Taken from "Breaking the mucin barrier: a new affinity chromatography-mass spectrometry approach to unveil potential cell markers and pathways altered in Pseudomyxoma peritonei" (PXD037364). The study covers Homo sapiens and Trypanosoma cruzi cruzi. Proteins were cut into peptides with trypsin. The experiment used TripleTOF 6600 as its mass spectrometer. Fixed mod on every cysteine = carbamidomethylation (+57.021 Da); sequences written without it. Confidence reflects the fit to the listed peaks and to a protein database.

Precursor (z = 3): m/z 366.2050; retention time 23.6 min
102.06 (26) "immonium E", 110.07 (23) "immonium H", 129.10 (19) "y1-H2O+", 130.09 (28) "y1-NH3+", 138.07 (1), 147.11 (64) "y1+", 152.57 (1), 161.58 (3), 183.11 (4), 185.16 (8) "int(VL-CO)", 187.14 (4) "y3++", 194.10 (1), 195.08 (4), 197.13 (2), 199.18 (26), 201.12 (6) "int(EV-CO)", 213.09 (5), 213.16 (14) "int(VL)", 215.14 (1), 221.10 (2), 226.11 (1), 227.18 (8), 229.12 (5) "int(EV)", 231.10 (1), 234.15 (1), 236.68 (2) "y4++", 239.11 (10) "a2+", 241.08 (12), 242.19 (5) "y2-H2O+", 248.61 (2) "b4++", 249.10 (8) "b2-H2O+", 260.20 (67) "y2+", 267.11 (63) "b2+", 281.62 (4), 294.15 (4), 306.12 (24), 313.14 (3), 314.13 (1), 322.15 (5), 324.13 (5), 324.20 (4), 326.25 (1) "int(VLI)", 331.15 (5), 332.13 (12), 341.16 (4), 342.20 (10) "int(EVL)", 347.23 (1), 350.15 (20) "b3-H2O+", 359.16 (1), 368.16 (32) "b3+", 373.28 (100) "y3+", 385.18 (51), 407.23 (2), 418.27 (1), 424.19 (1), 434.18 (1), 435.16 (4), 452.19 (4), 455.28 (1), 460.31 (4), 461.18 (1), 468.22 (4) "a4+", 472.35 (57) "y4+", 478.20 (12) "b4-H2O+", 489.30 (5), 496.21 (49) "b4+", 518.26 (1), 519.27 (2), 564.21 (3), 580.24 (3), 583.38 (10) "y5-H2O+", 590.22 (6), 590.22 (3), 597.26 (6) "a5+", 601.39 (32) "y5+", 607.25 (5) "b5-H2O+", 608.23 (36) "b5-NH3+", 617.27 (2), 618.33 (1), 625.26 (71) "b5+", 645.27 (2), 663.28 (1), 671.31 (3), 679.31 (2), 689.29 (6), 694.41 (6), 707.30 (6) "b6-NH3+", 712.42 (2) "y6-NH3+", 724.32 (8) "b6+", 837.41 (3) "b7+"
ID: HETQEVLIK
Probability: 99%
Next best: -
Calculated mass: 1095.5924 Da
Explained intensity: 76%
Backbone bonds with an ion: 7 of 8
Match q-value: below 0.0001
Species: Homo sapiens
Residues the ladder does not order: H1-E2